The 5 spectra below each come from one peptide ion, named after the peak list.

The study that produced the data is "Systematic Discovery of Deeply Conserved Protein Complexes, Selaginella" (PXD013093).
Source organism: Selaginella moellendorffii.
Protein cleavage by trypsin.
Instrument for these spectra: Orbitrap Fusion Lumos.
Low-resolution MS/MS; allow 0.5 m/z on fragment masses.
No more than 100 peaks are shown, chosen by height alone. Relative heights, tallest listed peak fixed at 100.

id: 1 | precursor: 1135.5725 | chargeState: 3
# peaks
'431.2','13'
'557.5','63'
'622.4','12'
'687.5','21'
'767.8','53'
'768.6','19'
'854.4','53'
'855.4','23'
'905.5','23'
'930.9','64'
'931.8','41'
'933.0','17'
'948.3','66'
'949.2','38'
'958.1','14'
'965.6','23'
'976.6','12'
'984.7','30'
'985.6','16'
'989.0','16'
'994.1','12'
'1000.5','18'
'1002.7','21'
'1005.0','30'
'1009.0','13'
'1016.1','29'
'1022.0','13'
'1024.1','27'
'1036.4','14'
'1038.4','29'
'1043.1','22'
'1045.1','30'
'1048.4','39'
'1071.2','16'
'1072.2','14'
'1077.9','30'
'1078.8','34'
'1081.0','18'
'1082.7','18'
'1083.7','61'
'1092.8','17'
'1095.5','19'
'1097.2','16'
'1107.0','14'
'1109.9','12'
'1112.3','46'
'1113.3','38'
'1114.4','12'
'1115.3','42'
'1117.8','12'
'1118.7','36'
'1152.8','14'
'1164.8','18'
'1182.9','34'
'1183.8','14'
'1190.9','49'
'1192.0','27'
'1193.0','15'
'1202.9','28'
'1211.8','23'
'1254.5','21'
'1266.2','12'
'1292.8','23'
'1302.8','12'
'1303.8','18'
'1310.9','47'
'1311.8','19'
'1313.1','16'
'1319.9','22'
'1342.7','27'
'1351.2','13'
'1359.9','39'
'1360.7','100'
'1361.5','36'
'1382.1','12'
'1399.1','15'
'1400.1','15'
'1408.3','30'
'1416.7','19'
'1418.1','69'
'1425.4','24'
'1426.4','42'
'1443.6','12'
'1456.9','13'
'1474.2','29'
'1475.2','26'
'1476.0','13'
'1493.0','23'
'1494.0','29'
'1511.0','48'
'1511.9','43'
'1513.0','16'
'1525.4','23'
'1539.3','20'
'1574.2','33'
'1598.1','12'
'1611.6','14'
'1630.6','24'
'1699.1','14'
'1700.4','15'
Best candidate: DDDILDPAEVVQSLSTGDSGSLLM(ox)YPIPTVIK (confidence 99%)
Modifications: oxidation on M24; Error: +0.0 ppm; Backbone bonds with an ion: 15 of 31
Peak assignments: 557.5 y(5) | 767.8 y(7) | 930.9 y(8) | 1077.9 y(9) | 1190.9 y(10) | 854.4 y(16)^2 | 948.3 y(18)^2 | 1005.0 y(19)^2 | 1048.4 y(20)^2 | 1112.3 y(21)^2 | 1359.9 y(26)^2 | 1474.2 y(28)^2 | 687.5 b(6) | 984.7 b(9) | 1083.7 b(10) | 1182.9 b(11) | 1310.9 b(12) | 1511.0 b(14) | 1598.1 b(15) | 1699.1 b(16) | 1319.9 b(25)^2 | 1292.8 b(12)-H2O | 1493.0 b(14)-H2O | 1494.0 b(14)-NH3 | 1164.8 b(23)^2 or b(11)-H2O | 768.6 y(7) isotope | 931.8 y(8) isotope | 985.6 b(9) isotope | 1183.8 b(11) isotope | 1192.0 y(10) isotope | 1311.8 b(12) isotope | 1511.9 b(14) isotope

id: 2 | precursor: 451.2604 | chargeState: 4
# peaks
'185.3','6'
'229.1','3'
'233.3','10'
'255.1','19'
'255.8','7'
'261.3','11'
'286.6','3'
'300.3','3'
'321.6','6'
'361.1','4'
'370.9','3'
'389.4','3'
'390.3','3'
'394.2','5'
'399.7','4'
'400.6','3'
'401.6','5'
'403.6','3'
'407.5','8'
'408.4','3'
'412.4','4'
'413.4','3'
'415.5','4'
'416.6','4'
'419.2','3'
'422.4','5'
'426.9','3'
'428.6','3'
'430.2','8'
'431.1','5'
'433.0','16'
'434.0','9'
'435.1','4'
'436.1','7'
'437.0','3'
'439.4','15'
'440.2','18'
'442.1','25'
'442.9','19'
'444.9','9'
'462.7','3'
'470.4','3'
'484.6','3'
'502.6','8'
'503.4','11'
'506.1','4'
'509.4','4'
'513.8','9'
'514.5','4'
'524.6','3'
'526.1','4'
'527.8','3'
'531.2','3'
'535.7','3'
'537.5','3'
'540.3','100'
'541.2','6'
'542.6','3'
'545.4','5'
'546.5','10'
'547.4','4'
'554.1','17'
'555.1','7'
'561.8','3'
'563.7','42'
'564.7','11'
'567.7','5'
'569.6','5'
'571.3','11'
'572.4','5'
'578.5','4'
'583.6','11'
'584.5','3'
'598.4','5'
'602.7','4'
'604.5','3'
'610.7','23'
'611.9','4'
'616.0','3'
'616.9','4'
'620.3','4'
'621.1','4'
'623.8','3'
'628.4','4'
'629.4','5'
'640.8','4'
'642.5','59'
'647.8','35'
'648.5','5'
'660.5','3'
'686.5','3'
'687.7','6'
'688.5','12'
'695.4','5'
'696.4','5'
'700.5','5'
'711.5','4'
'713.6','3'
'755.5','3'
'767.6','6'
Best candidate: LALDAVLTGKPVDPHQK (confidence 98%)
Modifications: none; Error: +1.5 ppm; Backbone bonds with an ion: 5 of 16; Protein: Alkyl hydroperoxide reductase subunit C/ Thiol specific antioxidant domain-containing protein (SELMODRAFT_118949, D8SK76)
Peak assignments: 255.1 y(4)^2 | 503.4 y(9)^2 | 554.1 y(10)^2 | 610.7 y(11)^2 | 407.5 y(11)^3 | 563.7 y(16)^3 | 647.8 b(13)^2 | 540.3 b(11)^2 or y(15)^3

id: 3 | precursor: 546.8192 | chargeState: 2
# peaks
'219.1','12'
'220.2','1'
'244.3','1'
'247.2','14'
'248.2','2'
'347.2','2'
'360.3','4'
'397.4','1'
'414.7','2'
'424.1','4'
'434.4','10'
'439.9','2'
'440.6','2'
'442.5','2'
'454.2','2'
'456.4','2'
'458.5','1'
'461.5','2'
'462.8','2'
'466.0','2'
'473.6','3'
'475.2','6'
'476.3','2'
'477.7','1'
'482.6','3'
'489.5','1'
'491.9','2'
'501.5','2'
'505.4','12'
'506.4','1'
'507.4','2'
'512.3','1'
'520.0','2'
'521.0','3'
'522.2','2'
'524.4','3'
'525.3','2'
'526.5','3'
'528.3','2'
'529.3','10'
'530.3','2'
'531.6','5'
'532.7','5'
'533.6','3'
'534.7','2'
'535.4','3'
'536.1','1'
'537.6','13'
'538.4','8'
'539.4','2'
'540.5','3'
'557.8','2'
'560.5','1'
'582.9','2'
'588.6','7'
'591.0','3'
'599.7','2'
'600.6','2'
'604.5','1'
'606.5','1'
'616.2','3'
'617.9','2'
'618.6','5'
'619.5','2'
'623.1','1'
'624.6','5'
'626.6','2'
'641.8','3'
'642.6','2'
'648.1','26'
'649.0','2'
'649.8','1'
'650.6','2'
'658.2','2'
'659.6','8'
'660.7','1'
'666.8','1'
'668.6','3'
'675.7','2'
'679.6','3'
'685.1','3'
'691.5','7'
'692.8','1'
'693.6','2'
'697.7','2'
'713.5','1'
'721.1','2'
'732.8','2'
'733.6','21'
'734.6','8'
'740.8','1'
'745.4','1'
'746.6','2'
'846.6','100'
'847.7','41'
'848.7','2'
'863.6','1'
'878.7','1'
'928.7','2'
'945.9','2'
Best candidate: FVIDIASSLK (confidence 99%)
Modifications: none; Error: +1.1 ppm; Backbone bonds with an ion: 6 of 9
Peak assignments: 434.4 y(4) | 505.4 y(5) | 618.6 y(6) | 733.6 y(7) | 846.6 y(8) | 247.2 b(2) | 360.3 b(3) | 588.6 b(5) | 659.6 b(6) | 746.6 b(7) | 219.1 a(2) | 537.6 prec-H2O^2 | 506.4 y(5) isotope | 619.5 y(6) isotope | 660.7 b(6) isotope | 734.6 y(7) isotope | 847.7 y(8) isotope

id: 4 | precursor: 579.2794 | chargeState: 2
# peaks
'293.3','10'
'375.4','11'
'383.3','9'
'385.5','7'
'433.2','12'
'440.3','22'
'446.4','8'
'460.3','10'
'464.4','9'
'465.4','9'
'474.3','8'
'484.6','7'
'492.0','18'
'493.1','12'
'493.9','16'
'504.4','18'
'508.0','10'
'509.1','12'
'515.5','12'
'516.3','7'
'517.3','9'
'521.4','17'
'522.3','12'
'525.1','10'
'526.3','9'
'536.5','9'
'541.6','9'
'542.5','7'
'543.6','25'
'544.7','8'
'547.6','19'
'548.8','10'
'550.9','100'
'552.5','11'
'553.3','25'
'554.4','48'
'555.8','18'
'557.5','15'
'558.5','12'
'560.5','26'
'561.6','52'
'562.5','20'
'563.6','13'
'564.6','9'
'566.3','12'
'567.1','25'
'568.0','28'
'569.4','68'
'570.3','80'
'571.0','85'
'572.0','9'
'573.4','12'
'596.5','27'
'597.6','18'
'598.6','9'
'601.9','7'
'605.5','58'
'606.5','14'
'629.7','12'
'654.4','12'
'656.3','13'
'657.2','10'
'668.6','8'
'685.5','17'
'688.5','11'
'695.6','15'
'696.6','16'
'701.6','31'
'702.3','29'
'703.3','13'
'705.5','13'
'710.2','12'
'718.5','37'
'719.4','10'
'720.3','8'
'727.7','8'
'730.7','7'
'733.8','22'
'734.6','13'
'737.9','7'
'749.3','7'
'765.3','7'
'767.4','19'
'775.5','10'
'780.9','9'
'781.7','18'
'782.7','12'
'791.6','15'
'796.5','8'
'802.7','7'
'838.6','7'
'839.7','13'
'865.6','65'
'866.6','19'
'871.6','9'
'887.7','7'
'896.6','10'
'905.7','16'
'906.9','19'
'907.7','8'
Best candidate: YEM(ox)ITELSR (confidence 99%)
Modifications: oxidation on M3; Error: +0.7 ppm; Backbone bonds with an ion: 5 of 8
Peak assignments: 375.4 y(3) | 504.4 y(4) | 605.5 y(5) | 718.5 y(6) | 865.6 y(7) | 293.3 b(2) | 440.3 b(3) | 553.3 b(4) | 654.4 b(5) | 570.3 prec-H2O^2 | 606.5 y(5) isotope | 719.4 y(6) isotope | 866.6 y(7) isotope

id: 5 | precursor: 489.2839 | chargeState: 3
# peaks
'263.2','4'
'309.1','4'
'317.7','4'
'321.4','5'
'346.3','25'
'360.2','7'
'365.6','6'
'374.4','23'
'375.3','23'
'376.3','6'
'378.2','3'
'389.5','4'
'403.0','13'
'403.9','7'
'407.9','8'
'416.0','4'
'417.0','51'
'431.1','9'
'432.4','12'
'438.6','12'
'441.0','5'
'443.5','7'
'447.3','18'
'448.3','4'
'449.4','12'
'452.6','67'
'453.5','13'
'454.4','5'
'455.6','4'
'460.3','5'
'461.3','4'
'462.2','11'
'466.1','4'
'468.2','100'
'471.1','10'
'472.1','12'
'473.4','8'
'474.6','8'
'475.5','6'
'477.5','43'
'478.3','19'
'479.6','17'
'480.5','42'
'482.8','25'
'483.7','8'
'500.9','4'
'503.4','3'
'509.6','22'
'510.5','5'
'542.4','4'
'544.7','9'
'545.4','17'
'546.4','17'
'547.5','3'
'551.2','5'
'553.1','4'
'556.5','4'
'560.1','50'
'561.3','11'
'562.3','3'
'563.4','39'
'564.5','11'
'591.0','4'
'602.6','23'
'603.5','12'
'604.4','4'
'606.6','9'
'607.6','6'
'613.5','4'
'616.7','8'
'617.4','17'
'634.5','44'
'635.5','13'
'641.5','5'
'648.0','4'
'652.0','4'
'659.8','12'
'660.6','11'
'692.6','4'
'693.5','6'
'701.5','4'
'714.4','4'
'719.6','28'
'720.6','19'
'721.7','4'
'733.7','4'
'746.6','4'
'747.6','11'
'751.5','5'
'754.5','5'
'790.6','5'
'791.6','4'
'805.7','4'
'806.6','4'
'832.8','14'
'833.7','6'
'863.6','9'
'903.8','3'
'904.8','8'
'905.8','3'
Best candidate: EHLLLLLANSQSK (confidence 98%)
Modifications: none; Error: -0.1 ppm; Backbone bonds with an ion: 5 of 12
Peak assignments: 449.4 y(4) | 563.4 y(5) | 634.5 y(6) | 747.6 y(7) | 374.4 y(7)^2 | 431.1 y(8)^2 | 606.6 b(5) | 719.6 b(6) | 832.8 b(7) | 417.0 b(7)^2 | 903.8 b(8) | 452.6 b(8)^2 | 509.6 b(9)^2 | 545.4 y(5)-H2O | 564.5 y(5) isotope | 635.5 y(6) isotope | 833.7 b(7) isotope